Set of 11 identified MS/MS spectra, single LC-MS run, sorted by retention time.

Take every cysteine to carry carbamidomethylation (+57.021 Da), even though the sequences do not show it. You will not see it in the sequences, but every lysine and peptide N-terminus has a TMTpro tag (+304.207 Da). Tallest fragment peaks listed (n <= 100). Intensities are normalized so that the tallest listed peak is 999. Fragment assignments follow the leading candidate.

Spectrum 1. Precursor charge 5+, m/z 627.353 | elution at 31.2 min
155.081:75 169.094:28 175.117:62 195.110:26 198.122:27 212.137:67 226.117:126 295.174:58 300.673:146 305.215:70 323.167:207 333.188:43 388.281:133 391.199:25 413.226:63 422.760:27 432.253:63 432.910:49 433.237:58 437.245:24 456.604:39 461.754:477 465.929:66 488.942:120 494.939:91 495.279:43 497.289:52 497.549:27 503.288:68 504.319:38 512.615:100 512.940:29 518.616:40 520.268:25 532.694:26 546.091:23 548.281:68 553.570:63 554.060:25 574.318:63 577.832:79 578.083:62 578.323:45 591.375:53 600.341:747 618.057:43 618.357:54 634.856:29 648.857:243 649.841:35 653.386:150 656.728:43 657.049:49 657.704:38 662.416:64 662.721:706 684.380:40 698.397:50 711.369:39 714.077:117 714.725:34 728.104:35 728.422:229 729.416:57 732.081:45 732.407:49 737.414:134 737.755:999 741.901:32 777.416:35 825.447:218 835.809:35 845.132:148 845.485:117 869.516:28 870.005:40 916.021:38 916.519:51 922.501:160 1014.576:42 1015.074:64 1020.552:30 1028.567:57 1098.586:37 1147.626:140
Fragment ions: 175.117 = y1 | 333.188 = y3 | 432.253 = y4 | 503.288 = y5 | 600.341 = y6 | 300.673 = y6 2+ | 825.447 = y8 | 413.226 = y8 2+ | 922.501 = y9 | 461.754 = y9 2+ | 1147.626 = y12 | 574.318 = y12 2+ | 869.516 = y15 2+ | 648.857 = b10 2+ | 432.910 = b10 3+ | 698.397 = b11 2+ | 465.929 = b11 3+ | 741.901 = b12 2+ | 494.939 = b12 3+ | 777.416 = b13 2+ | 518.616 = b13 3+ | 662.721 = b14 3+ | 714.077 = b16 3+ | 737.755 = b17 3+ | 845.132 = b20 3+ | 711.369 = y7-NH3 | 497.289 = b6-H2O 2+ | 155.081 = int. PG | 169.094 = int. PA | 195.110 = int. PP | 198.122 = int. PQ-CO | 226.117 = int. PQ | 323.167 = int. PPQ | 548.281 = int. PGAPPQ | 591.375 = int. SAK
Peptide: RRPEPAGGGNVSAKPGAPPQPAVSAR
Estimated probability: 99%
Mods: only the fixed ones
Bonds covered: 13 of 25
Residues whose order the peaks leave open: R1-N10, P15-G16, P19-Q20, S24-A25

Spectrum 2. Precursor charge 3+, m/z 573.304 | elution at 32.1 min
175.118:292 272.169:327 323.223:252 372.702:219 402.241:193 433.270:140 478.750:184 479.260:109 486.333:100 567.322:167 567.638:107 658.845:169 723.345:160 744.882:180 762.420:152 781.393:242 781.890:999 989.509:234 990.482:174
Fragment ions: 175.118 = y1 | 402.241 = y3 | 372.702 = y6 2+ | 478.750 = y8 2+ | 433.270 = b1 | 762.420 = b4 | 658.845 = b9 2+ | 567.638 = parent-NH3 3+
Peptide: QSIEPDRADNIR
Estimated probability: 90%
Mods: only the fixed ones
Bonds covered: 5 of 11
Residues whose order the peaks leave open: S2-E4, P5-D6, R7-D9, N10-I11

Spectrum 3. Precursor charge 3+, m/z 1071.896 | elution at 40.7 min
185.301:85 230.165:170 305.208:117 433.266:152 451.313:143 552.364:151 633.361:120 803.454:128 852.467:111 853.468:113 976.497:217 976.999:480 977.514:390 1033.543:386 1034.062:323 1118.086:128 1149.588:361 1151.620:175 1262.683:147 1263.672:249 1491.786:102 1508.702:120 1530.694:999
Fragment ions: 451.313 = y1 | 552.364 = y2 | 852.467 = y5 | 1149.588 = y8 | 1262.683 = y9 | 433.266 = b1 | 633.361 = b3 | 803.454 = b5 | 976.497 = b12 2+ | 853.468 = y5 iso1 | 976.999 = b12 2+ iso1
Peptide: QAEVANQETKEDLPAENGETK
Estimated probability: 90%
Mods: only the fixed ones
Bonds covered: 8 of 20
Residues whose order the peaks leave open: A2-E3, V4-A5, N6-D12, P14-E16, N17-E19

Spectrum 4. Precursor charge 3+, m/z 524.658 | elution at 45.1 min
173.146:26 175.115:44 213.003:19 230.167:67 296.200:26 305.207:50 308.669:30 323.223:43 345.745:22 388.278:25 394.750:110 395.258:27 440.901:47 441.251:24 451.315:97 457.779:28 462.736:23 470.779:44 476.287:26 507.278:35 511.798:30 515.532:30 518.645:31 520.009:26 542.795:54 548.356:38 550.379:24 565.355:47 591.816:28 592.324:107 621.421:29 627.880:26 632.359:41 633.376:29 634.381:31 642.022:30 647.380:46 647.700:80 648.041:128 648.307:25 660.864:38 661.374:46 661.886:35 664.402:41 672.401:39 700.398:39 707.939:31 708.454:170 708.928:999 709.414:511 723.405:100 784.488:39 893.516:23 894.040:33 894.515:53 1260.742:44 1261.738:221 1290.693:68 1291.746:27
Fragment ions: 451.315 = y1 | 550.379 = y2 | 621.421 = y3 | 784.488 = y4 | 394.750 = b4 2+ | 476.287 = b5 2+ | 511.798 = b6 2+ | 441.251 = y5-H2O 2+
Peptide: RVIDYAVK
Estimated probability: 90%
Mods: only the fixed ones
Bonds covered: 4 of 7
Residues whose order the peaks leave open: R1-D4

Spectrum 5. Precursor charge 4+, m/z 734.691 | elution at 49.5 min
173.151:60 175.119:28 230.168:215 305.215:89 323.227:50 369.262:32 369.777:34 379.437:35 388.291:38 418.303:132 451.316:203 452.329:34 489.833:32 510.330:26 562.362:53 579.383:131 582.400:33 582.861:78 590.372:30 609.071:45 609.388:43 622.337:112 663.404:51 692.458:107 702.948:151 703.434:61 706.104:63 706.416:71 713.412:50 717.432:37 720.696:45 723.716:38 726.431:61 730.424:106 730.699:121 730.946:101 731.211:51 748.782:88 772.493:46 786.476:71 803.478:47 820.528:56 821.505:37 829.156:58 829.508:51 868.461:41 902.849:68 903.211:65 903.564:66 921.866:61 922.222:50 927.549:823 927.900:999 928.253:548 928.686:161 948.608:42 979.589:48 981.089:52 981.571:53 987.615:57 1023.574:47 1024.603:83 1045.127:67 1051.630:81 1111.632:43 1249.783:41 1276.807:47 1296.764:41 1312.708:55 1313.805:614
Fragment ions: 451.316 = y1 | 579.383 = y2 | 692.458 = y3 | 820.528 = y4 | 1111.632 = y6 | 369.262 = b1 2+ | 489.833 = b3 2+ | 582.861 = b5 2+ | 663.404 = b9 3+ | 706.104 = b10 3+ | 748.782 = b11 3+ | 786.476 = b12 3+ | 829.156 = b13 3+ | 562.362 = y2-NH3 | 305.215 = cleaved tag
Peptide: KLQGEVEKYQQLQK
Estimated probability: 90%
Mods: only the fixed ones
Bonds covered: 9 of 13
Residues whose order the peaks leave open: L2-Q3, G4-E5, V6-K8

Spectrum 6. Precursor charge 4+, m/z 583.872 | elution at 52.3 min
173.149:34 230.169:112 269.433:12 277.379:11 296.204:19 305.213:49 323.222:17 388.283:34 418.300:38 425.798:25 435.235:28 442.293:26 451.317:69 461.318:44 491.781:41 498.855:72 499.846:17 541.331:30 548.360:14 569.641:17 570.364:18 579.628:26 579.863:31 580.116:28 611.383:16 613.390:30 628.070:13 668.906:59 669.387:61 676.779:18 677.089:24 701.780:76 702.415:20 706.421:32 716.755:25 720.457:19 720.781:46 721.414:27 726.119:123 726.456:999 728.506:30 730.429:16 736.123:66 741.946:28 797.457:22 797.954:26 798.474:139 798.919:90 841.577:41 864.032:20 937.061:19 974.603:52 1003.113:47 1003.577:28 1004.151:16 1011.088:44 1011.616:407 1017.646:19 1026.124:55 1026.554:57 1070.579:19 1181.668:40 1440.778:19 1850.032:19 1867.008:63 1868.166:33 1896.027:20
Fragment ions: 451.317 = y1 | 498.855 = y3 2+ | 613.390 = y5 2+ | 706.421 = y6 2+ | 741.946 = y7 2+ | 418.300 = b1 | 425.798 = b2 2+ | 461.318 = b3 2+ | 611.383 = b5 2+ | 668.906 = b6 2+ | 628.070 = b8 3+ | 579.628 = parent-NH3 4+ | 305.213 = cleaved tag
Peptide: LKAWNDIKK
Estimated probability: 90%
Mods: only the fixed ones
Bonds covered: 7 of 8
Residues whose order the peaks leave open: I7-K8

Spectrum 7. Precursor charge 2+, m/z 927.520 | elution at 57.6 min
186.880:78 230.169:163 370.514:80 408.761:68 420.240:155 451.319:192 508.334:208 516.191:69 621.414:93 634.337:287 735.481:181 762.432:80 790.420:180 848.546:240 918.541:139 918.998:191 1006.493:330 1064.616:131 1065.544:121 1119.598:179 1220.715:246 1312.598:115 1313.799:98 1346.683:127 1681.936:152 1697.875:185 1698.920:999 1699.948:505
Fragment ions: 451.319 = y1 | 508.334 = y2 | 621.414 = y3 | 735.481 = y4 | 848.546 = y5 | 1064.616 = y7 | 1220.715 = y9 | 420.240 = b1 | 634.337 = b3 | 790.420 = b5 | 1006.493 = b7 | 1119.598 = b8 | 1346.683 = b10 | 762.432 = a5 | 918.998 = parent-NH3 2+
Peptide: DVDGVTDINLGK
Estimated probability: 99%
Mods: only the fixed ones
Bonds covered: 8 of 11
Residues whose order the peaks leave open: V2-D3, G4-V5, T6-D7

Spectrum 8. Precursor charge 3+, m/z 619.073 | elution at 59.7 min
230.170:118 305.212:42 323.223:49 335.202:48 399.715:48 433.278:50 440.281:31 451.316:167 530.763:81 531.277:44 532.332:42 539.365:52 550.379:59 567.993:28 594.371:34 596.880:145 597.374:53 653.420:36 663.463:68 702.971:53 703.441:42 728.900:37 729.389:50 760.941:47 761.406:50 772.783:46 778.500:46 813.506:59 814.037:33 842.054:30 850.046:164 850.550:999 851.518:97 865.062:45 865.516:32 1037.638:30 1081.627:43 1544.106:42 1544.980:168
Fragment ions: 451.316 = y1 | 550.379 = y2 | 663.463 = y3 | 778.500 = y4 | 433.278 = b1 | 532.332 = b2 | 539.365 = b4 2+ | 596.880 = b5 2+ | 653.420 = b6 2+ | 702.971 = y7-H2O 2+ | 305.212 = cleaved tag
Peptide: QVLKDLVK
Estimated probability: 99%
Mods: only the fixed ones
Bonds covered: 6 of 7
Residues whose order the peaks leave open: L3-K4

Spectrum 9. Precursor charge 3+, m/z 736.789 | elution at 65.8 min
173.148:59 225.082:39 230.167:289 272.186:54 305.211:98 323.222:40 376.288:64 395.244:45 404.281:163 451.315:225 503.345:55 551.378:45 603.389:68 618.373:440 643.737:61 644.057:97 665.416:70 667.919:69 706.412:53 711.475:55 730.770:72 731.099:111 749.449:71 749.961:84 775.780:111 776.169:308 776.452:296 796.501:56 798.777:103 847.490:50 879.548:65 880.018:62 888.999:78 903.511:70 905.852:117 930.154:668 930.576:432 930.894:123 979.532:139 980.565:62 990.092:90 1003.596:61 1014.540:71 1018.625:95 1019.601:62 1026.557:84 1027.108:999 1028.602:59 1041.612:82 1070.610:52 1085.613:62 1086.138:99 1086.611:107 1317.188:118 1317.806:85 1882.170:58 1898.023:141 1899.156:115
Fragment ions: 451.315 = y1 | 711.475 = y3 | 1003.596 = y5 | 796.501 = y8 2+ | 404.281 = b1 | 503.345 = b2 | 603.389 = b6 2+ | 667.919 = b7 2+ | 749.449 = b8 2+ | 1085.613 = y6-NH3 | 1317.806 = b7-NH3 | 376.288 = a1
Peptide: VVNGKVEYFLK
Estimated probability: 90%
Mods: only the fixed ones
Bonds covered: 7 of 10
Residues whose order the peaks leave open: G4-V6, F9-L10

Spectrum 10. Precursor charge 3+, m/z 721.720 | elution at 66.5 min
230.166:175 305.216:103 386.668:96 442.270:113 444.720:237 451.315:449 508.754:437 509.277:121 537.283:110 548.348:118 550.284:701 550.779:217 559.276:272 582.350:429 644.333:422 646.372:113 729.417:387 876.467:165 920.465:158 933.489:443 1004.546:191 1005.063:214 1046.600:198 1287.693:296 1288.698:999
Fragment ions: 451.315 = y1 | 582.350 = y2 | 729.417 = y3 | 1046.600 = y6 | 442.270 = b1 | 646.372 = b3 | 508.754 = b6 2+ | 559.276 = b7 2+ | 1287.693 = b9 | 644.333 = b9 2+ | 550.284 = b7-H2O 2+ | 550.779 = b7-NH3 2+
Peptide: HGFNQQTLGFFMK
Estimated probability: 99%
Mods: only the fixed ones
Bonds covered: 8 of 12
Residues whose order the peaks leave open: G2-F3, N4-Q6, L8-G9

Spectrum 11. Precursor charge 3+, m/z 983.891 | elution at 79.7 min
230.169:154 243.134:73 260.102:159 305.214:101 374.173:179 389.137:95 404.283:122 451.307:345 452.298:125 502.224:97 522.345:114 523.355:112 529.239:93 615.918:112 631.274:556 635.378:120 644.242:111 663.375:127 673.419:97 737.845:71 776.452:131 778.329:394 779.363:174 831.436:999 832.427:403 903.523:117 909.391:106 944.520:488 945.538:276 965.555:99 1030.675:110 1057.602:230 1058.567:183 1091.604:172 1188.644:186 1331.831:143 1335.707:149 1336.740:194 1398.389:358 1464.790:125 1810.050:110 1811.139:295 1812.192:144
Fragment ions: 1030.675 = y3 | 615.918 = y5 2+ | 673.419 = y6 2+ | 965.555 = y12 2+ | 404.283 = b1 | 663.375 = b3 | 776.452 = b4 | 1091.604 = b7 | 635.378 = a3 | 305.214 = cleaved tag
Peptide: VQMIMLAVGEVEDSIFKK
Estimated probability: 90%
Mods: only the fixed ones
Bonds covered: 8 of 17
Residues whose order the peaks leave open: Q2-M3, M5-L6, V8-E12, S14-I15, F16-K18

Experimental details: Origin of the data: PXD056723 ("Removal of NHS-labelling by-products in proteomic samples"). Organisms in this study: Homo sapiens and Bos taurus. The sample: strain: Expi293; material: cell line tryptic peptides; treatment: Tris quench. Digestion: trypsin. Spectra were recorded on Orbitrap Ascend using HCD fragmentation.